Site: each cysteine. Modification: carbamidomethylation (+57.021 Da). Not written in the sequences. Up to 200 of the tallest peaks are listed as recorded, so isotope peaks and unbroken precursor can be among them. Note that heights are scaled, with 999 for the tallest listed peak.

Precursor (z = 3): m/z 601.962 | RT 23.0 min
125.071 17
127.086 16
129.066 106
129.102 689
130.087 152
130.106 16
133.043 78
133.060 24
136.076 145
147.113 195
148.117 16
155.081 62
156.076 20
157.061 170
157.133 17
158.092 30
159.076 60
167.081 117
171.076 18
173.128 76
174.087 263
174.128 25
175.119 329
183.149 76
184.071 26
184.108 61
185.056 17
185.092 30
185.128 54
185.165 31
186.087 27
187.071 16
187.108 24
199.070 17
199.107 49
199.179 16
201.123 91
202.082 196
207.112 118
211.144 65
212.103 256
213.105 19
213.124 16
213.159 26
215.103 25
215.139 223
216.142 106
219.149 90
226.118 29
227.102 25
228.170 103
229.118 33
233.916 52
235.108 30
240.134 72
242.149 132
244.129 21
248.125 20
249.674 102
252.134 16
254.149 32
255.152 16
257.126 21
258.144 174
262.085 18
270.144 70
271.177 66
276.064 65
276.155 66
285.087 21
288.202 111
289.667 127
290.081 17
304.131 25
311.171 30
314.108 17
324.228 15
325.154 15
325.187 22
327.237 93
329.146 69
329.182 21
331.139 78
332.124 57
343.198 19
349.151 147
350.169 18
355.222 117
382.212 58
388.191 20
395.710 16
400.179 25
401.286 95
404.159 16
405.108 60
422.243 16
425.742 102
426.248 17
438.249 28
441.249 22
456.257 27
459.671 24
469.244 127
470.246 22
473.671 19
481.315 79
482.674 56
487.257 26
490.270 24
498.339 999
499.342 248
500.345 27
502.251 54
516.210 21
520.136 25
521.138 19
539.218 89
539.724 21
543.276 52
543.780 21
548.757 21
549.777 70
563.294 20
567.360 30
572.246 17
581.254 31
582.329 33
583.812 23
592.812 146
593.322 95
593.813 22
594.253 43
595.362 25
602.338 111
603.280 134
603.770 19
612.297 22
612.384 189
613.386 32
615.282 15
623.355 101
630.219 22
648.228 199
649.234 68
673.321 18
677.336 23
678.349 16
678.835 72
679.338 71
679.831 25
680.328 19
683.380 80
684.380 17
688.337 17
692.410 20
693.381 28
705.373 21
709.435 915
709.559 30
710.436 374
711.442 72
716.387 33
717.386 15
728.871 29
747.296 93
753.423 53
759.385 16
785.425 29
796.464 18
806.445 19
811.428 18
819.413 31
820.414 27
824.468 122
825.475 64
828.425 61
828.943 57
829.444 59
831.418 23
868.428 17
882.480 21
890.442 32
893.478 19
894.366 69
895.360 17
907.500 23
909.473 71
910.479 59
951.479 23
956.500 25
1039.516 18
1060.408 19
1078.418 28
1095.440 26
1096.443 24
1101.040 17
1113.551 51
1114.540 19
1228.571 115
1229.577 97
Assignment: NSFVKDCEDPNPLIR [99%]
Modifications: only the fixed ones
Formula: C77H122N22O26S
Intensity explained: 48%
Cleavages seen: 12 of 14
Protein: AP-2 complex subunit beta (AP2B1, P63010)
Protein positions: 89-103
Taxon: Homo sapiens
Assignments:
  133.04 Imm-C(cam)
  158.09 y1-NH3
  174.09 a2
  175.12 y1
  183.15 internal PL-CO
  184.07 b2-H2O
  184.11 internal PN-CO
  185.06 b2-NH3
  202.08 b2
  207.11 internal SF-CO
  211.14 internal PL
  212.10 internal PN
  213.11 internal PN M+1
  228.17 internal VK
  235.11 internal SF
  244.13 internal KD
  249.67 y4 2+
  262.09 internal CE-CO
  271.18 y2-NH3
  276.06 internal DC
  288.20 y2
  290.08 internal CE
  324.23 internal PLI
  325.19 internal NPL
  331.14 b3-H2O
  332.12 b3-NH3
  343.20 internal VKD
  349.15 b3
  355.22 y6 2+
  401.29 y3
  404.16 internal KDC
  405.11 internal DCE
  422.24 internal PNPL
  481.32 y4-NH3
  490.27 internal FVKD
  498.34 y4
  499.34 y4 M+1
  500.35 y4 M+2
  520.14 internal DCED
  539.22 b9-H2O 2+
  539.72 b9-H2O 2+ M+1
  548.76 y9-NH3 2+
  595.36 y5-NH3
  612.38 y5
  613.39 y5 M+1
  673.32 b6-H2O
  678.84 y11 2+
  679.34 y11 2+ M+1
  692.41 y6-NH3
  709.44 y6
  710.44 y6 M+1
  711.44 y6 M+2
  806.45 y7-H2O
  824.47 y7
  825.48 y7 M+1
  1078.42 b9-NH3
  1095.44 b9
  1096.44 b9 M+1
  1113.55 y9
  1228.57 y10
  1229.58 y10 M+1

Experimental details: Biological source: Homo sapiens. Sample conditions: material: lung tissue; clinical group: lung squamous cell carcinoma tumor; method: label-free LC-MS/MS, Q Exactive, basic reversed-phase fractionation; fraction: bRPLC fraction 08. Fragmentation: HCD.